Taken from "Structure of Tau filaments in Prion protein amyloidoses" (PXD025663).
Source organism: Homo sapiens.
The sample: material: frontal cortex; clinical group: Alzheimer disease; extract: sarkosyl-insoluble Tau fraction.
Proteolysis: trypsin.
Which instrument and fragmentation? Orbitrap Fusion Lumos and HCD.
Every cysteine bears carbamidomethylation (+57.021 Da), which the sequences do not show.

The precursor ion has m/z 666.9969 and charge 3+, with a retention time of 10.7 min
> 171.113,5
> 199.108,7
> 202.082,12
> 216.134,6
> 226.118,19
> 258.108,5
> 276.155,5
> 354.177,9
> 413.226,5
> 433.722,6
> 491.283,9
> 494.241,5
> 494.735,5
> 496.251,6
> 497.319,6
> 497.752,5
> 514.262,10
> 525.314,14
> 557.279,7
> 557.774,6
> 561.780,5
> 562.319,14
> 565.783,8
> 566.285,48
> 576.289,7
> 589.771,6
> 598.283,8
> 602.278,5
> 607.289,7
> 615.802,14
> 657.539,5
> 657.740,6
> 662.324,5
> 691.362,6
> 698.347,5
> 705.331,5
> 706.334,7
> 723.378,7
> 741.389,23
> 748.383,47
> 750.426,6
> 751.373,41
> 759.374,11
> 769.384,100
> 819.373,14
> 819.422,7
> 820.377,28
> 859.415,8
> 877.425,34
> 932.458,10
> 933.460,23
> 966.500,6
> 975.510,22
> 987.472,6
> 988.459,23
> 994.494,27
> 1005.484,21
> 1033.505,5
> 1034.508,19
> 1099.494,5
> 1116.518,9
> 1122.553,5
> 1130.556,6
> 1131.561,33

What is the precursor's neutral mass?
That works out to 1997.969 Da: (m/z − 1.00728) × 3.

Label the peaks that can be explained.
216.134 = int(SK), 226.118 = int(PQ), 258.108 = int(QE), 276.155 = y2, 354.177 = int(PQQ), 433.722 = b8^2+, 491.283 = y4, 494.241 = y9-18^2+, 494.735 = y9-17^2+, 496.251 = b4-18, 497.752 = b9^2+, 514.262 = b4, 561.780 = b10^2+, 562.319 = y5, 607.289 = y11-17^2+, 615.802 = y11^2+, 691.362 = y6, 698.347 = b6, 741.389 = a7, 748.383 = y7, 751.373 = b7-18, 769.384 = b7, 859.415 = y8-18, 877.425 = y8, 966.500 = a9, 987.472 = y9-18, 988.459 = y9-17, 994.494 = b9, 1005.484 = y9, 1116.518 = y10-17, 1122.553 = b10

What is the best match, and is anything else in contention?
EDLRPSAPQQEGEASKEK (secure, 99%)